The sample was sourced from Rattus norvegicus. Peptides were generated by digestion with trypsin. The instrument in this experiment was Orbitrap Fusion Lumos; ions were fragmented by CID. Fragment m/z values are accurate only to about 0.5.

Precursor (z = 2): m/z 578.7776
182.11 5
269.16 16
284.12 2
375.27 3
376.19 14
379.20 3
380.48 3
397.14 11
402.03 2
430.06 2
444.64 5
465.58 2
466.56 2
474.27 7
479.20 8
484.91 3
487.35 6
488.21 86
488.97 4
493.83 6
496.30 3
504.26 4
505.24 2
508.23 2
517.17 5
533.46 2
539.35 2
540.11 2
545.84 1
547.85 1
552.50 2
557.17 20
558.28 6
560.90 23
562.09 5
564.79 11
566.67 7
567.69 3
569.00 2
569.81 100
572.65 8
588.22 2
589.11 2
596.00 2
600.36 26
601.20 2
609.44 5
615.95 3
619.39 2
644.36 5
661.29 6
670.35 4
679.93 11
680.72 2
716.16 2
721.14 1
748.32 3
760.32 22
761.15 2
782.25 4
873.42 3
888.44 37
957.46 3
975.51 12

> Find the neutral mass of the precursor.
Using (m/z − 1.00728) × 2, the mass is 1155.541 Da.

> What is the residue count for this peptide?
Its length is 7 residues.

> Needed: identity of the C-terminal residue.
Y, that is, tyrosine.

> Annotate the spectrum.
182.11 [y1], 269.16 [y2], 397.14 [y3], 557.17 [y4], 670.35 [y5], 487.35 [b2], 600.36 [b3], 760.32 [b4], 888.44 [b5], 975.51 [b6], 379.20 [y3-H2O], 782.25 [y6-NH3], 957.46 [b6-H2O], 569.81 [precursor-H2O^2+], 558.28 [y4 isotope], 601.20 [b3 isotope], 761.15 [b4 isotope]

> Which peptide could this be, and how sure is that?
[TMT6plex]-QEIC[Carbamidomethyl]QSY
Match confidence: 98%
Also possible: nothing close

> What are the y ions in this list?
y1, y2, y3, y4 and y5.

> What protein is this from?
Annexin A6 (Anxa6, P48037), residues 56 to 62; number of other genes with the same peptide: 1.